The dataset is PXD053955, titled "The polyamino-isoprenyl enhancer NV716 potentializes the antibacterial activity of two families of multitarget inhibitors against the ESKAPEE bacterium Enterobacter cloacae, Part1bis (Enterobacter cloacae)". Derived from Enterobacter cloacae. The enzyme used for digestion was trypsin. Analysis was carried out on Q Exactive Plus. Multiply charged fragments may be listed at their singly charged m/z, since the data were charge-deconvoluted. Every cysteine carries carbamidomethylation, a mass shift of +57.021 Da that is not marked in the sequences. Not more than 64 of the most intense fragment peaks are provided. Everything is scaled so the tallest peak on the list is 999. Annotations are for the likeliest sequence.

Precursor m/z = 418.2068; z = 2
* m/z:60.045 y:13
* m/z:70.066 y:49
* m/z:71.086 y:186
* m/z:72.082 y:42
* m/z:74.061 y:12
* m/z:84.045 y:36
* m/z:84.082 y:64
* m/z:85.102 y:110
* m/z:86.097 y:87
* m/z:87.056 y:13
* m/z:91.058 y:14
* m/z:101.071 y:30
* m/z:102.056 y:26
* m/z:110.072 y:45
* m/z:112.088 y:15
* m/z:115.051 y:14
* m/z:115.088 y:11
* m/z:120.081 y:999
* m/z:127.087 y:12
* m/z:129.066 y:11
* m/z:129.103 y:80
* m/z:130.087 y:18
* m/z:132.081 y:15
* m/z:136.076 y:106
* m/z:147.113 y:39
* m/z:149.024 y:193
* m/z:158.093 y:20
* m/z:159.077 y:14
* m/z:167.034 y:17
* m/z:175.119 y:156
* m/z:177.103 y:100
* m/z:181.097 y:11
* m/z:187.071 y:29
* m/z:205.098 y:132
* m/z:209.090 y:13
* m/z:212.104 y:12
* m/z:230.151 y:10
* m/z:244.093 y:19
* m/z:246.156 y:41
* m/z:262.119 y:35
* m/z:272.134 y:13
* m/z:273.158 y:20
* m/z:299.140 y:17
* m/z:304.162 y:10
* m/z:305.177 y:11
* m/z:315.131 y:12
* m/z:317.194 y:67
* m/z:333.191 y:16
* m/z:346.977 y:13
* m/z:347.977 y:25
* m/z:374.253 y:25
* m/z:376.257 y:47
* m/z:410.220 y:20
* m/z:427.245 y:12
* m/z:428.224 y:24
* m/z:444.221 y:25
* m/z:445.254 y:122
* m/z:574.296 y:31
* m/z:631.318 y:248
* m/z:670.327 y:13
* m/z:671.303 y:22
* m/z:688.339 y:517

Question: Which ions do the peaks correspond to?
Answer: y1 +R at 175.119, y2 +A at 246.156, y3 +A at 317.194, y4 +Q at 445.254, y5 +E at 574.296, y6 +G at 631.318, y7 +G at 688.339, b2 +FG at 205.098, b3 +G at 262.119, y1-NH3 at 158.093, y4-H2O at 427.245, y4-NH3 at 428.224, y7-H2O at 670.327, a2 at 177.103, int GG-CO at 87.056, int GG at 115.051, int GE-CO at 159.077, int GE at 187.071, int GGE at 244.093, int GEQ at 315.131, immonium E-H2O at 84.045, immonium Q at 101.071, immonium E at 102.056, immonium R-NH3 at 112.088, immonium F at 120.081

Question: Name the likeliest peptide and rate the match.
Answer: FGGEQAAR [99%]

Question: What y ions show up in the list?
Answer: y1, y2, y3, y4, y5, y6 and y7.